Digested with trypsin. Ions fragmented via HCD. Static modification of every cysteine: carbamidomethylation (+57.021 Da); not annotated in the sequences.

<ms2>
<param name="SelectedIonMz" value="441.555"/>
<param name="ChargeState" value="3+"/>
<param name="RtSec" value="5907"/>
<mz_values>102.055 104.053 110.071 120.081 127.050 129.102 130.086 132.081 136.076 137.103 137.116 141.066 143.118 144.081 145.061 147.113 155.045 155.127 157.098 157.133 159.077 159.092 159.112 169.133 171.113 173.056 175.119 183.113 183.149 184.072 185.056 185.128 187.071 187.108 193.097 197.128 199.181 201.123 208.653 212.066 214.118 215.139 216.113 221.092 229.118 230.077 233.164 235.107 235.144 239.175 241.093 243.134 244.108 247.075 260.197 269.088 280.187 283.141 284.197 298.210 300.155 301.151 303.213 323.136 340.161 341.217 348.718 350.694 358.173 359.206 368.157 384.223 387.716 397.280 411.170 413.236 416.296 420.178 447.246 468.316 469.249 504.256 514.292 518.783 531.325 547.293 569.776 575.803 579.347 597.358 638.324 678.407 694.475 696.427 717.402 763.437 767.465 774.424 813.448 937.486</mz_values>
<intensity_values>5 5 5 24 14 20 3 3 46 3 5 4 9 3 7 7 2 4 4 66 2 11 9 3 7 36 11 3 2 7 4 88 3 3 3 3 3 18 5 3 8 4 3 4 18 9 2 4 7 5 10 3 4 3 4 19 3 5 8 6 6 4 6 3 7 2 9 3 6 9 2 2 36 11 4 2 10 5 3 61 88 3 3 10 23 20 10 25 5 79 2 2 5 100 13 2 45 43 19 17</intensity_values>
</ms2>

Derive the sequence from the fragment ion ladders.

The precursor is at m/z 441.555, its charge is 3+, and its neutral mass is 1321.643 Da.

The y ions, taken from the C-terminus, build up from water plus a proton (19.018):
y1 175.119: +156.101 = R
y2 303.213: +128.094 = K
y3 416.296: +113.083 = L/I
y4 531.325: +115.029 = D
y5 717.402: +186.077 = W
y6 774.424: +57.022 = G
y7 937.486: +163.062 = Y
Whole peptide (MH+) minus the last y ion: 385.16 = a gap of unknown composition

b ions: N-terminus first, starting mass one proton (1.007):
b2 173.056: +172.049 = a gap that fits D + G (order open)
b3 230.077: +57.021 = G

From b 230.077, y 937.486 and the neutral mass: 156.09 = a gap that fits R, or G + V (order open)

Result: [gap 172.049]G[gap 156.09]YGWDLKR, incomplete where a mass is shown. Mass does not tell L from I, so L stands for either.

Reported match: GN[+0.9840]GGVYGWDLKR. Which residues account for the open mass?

172.049 Da is GN[+0.9840], whose residues add up to 172.048.
156.09 Da is GV, whose residues add up to 156.090.
Calculated mass 1321.641 Da; observed 1321.643 Da.

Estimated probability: 0.99
Ion assignments: 136.076 = imm Y, 145.061 = a2, 155.045 = b2-H2O, 159.092 = imm W, 173.056 = b2, 175.119 = y1, 208.653 = y3^2+, 212.066 = b3-H2O, 214.118 = internal GGV, 230.077 = b3, 269.088 = b4-H2O, 303.213 = y2, 350.694 = y5-NH3^2+, 359.206 = y5^2+, 368.157 = b5-H2O, 387.716 = y6^2+, 416.296 = y3, 469.249 = y7^2+, 518.783 = y8^2+, 531.325 = y4, 547.293 = y9^2+, 575.803 = y10^2+, 717.402 = y5, 774.424 = y6, 937.486 = y7